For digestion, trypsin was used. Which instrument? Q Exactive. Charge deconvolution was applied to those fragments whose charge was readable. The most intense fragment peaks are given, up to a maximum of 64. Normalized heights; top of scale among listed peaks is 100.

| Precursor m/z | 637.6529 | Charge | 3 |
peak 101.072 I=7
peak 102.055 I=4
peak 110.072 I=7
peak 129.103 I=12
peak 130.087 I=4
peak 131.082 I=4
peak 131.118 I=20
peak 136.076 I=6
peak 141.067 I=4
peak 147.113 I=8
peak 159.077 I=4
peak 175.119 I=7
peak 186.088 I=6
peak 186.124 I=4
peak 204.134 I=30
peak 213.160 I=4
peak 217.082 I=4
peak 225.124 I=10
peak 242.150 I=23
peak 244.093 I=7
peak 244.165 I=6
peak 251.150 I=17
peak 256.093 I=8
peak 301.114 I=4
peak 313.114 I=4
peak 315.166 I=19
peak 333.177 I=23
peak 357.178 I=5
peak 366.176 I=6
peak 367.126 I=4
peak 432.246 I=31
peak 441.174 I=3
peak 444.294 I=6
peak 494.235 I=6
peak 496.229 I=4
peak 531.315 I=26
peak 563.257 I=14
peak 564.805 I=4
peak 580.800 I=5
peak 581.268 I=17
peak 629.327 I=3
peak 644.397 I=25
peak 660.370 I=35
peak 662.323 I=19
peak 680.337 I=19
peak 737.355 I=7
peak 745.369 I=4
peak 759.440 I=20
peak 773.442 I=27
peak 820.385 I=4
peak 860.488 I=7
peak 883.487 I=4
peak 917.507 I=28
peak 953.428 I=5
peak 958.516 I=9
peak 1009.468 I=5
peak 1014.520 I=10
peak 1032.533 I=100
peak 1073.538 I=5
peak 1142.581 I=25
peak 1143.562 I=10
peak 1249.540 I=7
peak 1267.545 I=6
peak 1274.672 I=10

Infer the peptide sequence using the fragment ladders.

Precursor m/z = 637.6529, charge = 3+, neutral mass = 1909.937 Da.

y ladder, read from the C-terminal end, beginning with water plus a proton (19.018):
y1 147.113: +128.095 = K
y2 204.134: +57.021 = G
y3 333.177: +129.043 = E
y4 432.246: +99.069 = V
y5 531.315: +99.069 = V
y6 644.397: +113.082 = L/I
y7 773.442: +129.045 = E
y9 958.516: +185.074 = perhaps A + N, or G + Q (order unknown)
y10 1073.538: +115.022 = D
Remaining mass between the last y ion and MH+: 837.41 = an unresolved gap

From a start of one proton (1.007), the b ions read from the N-terminal end:
b2 251.150: +250.143 = perhaps H + L/I (order unknown)
b3 366.176: +115.026 = D
b4 494.235: +128.059 = Q
b5 581.268: +87.033 = S
b6 680.337: +99.069 = V
b7 737.355: +57.018 = G
b9 953.428: +216.073 = perhaps D + T, or E + S (order unknown)
b? 1267.545: +314.117 = an unresolved gap

Given the precursor mass, the b ion at 737.355 and the y ion at 1073.538 break bonds that are 101.06 apart: T

Result: [gap 250.143]DQSVGTD[gap 185.074]ELVVEGK, incomplete where a mass is shown. L stands for leucine or isoleucine, which have the same mass.

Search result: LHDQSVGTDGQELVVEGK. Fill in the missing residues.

LH accounts for the 250.143 gap (calc. 250.143).
GQ accounts for the 185.074 gap (calc. 185.080).
The whole peptide comes to 1909.938 Da, against 1909.937 measured.

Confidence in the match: 0.99
Identified fragments: 147.113 = y1 +K, 204.134 = y2 +G, 333.177 = y3 +E, 432.246 = y4 +V, 531.315 = y5 +V, 644.397 = y6 +L, 773.442 = y7 +E, 958.516 = y9 +GQ, 1073.538 = y10 +D, 251.150 = b2 +LH, 366.176 = b3 +D, 494.235 = b4 +Q, 581.268 = b5 +S, 680.337 = b6 +V, 737.355 = b7 +G, 953.428 = b9 +TD, 1267.545 = b12 +GQE, 129.103 = y1-H2O, 130.087 = y1-NH3, 186.124 = y2-H2O, 315.166 = y3-H2O, 883.487 = y8-H2O, 563.257 = b5-H2O, 662.323 = b6-H2O, 820.385 = b8-H2O, 1249.540 = b12-H2O, 131.082 = GT-CO internal, 141.067 = GT-H2O internal, 159.077 = GT internal, 186.088 = GQ internal, 213.160 = LV internal, 217.082 = TD internal, 244.093 = DQ internal, 301.114 = DGQ internal, 101.072 = immonium Q, 102.055 = immonium E, 110.072 = immonium H